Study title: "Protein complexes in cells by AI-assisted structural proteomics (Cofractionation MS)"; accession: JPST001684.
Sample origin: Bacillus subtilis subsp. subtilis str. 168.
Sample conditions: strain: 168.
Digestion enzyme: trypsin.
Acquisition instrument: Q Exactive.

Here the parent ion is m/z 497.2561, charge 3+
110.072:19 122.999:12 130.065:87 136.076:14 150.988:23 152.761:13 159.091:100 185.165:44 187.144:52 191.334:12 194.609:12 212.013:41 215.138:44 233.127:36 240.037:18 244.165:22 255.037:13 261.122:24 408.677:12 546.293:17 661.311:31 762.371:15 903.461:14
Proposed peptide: LTLDVWTDGSTGPK (prob. 90%)
Mods: none
Molecular formula: C66H104N16O23
Theoretical neutral mass: 1488.7460 Da
Precursor error: +0.3 ppm
Protein match: DNA-directed RNA polymerase subunit alpha (rpoA, P20429)
Location: 194-207
Protein's organism: Bacillus subtilis
Neutral mass: 1488.746 Da
Peaks accounted for: y2 (244.165) | y6 (546.293) | y7 (661.311) | y8 (762.371) | b2 (215.138) | a2 (187.144) | immonium W (159.091)